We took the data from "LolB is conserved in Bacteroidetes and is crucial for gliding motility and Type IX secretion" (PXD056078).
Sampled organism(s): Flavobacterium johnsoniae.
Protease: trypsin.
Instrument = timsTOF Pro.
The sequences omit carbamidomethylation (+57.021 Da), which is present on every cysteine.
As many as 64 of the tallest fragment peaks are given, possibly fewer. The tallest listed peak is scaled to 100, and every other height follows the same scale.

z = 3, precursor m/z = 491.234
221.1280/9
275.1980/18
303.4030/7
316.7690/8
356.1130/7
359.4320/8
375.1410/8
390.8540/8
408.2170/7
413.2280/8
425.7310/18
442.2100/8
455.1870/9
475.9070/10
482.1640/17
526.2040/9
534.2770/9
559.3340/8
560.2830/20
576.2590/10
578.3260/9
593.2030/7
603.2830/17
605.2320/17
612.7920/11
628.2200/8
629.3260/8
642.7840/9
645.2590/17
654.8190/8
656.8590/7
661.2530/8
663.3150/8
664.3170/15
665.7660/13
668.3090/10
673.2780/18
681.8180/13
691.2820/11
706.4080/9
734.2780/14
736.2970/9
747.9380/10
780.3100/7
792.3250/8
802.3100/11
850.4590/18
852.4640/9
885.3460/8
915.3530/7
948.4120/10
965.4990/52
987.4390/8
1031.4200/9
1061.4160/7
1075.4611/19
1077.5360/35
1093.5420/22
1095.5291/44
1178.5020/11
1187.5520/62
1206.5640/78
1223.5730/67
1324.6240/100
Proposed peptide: FTEEDGSFHFKK
Estimated confidence: 98%
PTMs: none
Formula: C68H94N16O21
Monoisotopic mass: 1470.6779 Da
Bond coverage: 6 of 11
Observed mass: 1470.680 Da
Order taken from the database: G6-S7, H9-K12
Ions assigned: y_11+ at 1324.62, y_10-NH3+ at 1206.56, y_10+ at 1223.57, y_8+ at 965.50, y_7+ at 850.46, y_7++ at 425.73, y_10-H2O++ at 603.28, y_5+ at 706.41, a_2+ at 221.13, y_11+++ at 442.21, int. HFK at 413.23, y_4+ at 559.33, b_6-H2O+ at 661.25